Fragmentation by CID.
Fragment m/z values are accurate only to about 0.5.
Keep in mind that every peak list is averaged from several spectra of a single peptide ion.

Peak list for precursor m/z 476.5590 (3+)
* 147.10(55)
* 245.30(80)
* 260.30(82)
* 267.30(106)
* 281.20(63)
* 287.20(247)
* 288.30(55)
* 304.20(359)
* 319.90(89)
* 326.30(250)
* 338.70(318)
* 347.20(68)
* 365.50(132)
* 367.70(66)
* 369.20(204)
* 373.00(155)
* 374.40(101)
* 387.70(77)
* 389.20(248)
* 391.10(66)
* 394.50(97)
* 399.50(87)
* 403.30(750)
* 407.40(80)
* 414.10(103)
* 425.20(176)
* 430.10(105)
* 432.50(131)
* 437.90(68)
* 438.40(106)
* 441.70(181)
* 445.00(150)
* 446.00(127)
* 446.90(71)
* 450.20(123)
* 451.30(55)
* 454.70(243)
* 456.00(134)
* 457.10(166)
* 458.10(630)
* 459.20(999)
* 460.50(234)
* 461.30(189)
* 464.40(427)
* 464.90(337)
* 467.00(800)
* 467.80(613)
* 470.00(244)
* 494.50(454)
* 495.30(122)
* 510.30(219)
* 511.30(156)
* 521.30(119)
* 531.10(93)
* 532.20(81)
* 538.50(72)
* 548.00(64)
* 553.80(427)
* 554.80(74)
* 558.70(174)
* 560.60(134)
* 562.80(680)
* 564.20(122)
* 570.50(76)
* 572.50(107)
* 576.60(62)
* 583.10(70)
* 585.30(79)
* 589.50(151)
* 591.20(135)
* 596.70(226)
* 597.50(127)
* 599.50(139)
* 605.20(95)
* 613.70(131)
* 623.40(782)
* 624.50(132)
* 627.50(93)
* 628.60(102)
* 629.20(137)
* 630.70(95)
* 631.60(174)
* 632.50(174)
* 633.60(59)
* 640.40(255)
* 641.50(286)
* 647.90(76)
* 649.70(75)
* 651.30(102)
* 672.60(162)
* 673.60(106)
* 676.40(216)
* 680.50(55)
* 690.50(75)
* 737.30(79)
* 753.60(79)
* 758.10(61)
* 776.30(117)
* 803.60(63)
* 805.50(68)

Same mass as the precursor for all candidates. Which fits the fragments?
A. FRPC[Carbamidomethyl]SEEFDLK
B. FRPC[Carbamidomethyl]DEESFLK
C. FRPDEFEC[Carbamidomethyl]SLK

B, that is, FRPC[Carbamidomethyl]DEESFLK. The counts of b and y ions that match are 12 for A, 16 for B and 9 for C.

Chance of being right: 99%
Peak identities:
147.10 y1
260.30 y2
407.40 y3
494.50 y4
623.40 y5
562.80 y9^2
304.20 b2
281.20 b4^2
676.40 b5
338.70 b5^2
805.50 b6
403.30 b6^2
624.50 y5 iso1